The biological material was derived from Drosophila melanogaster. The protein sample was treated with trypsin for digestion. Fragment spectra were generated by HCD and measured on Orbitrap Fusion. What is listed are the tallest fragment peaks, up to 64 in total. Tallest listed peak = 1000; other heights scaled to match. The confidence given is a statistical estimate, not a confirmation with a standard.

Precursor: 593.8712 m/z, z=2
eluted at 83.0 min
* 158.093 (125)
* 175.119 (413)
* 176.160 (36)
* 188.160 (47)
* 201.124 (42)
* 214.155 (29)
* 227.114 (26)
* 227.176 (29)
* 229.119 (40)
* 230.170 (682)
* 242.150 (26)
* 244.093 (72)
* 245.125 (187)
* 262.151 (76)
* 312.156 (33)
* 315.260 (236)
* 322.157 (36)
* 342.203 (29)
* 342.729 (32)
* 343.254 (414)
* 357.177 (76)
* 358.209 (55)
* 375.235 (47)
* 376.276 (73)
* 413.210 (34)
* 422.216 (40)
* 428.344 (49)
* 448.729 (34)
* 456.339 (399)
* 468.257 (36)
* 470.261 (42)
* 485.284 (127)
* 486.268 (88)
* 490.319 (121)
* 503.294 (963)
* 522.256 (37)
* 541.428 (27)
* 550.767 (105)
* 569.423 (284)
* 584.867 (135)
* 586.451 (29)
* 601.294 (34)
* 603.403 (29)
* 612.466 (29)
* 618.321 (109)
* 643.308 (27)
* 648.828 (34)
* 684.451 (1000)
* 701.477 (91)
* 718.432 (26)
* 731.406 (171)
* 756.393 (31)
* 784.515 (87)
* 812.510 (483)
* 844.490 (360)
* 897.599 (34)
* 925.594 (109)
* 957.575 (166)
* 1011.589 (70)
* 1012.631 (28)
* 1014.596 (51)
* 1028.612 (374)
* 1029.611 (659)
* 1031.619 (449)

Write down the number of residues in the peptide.
Residues: 8.

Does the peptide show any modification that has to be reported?
Yes, as follows: a TMT 6/10/11-plex tag on the N-terminus.

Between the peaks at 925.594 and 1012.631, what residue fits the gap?
The separation is 87.037, consistent with serine (S) at residue mass 87.032.

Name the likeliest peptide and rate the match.
[TMT6plex]-LLLDQLSR
P(correct): 0.99

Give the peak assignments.
y1-NH3 = 158.093, y1 = 175.119, internal LS = 201.124, internal QL-CO = 214.155, internal LL = 227.176, internal LD = 229.119, intact tag = 230.170, internal QL = 242.150, internal DQ = 244.093, y2-NH3 = 245.125, y2 = 262.151, a1 = 315.260, internal LLD = 342.203, b1 = 343.254, internal LDQ = 357.177, y3-NH3 = 358.209, y3 = 375.235, a2 = 428.344, b2 = 456.339, internal LLDQ = 470.261, y4-H2O = 485.284, y4-NH3 = 486.268, y4 = 503.294, a3 = 541.428, b3 = 569.423, p-H2O++ = 584.867, y5-NH3 = 601.294, y5 = 618.321, b4 = 684.451, y6 = 731.406, a5 = 784.515, b5 = 812.510, y7 = 844.490, a6 = 897.599, b6 = 925.594, b7 = 1012.631

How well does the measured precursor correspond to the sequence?
Theoretical m/z 593.8715; mass error -0.5 ppm.

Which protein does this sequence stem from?
Krueppel target at 95D, isoform A (Pacs, Q9VCE7), residues 675 to 682; the same sequence is also encoded elsewhere (other genes: 1).

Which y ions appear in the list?
y1, y2, y3, y4, y5, y6 and y7.

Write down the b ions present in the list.
b1, b2, b3, b4, b5, b6 and b7.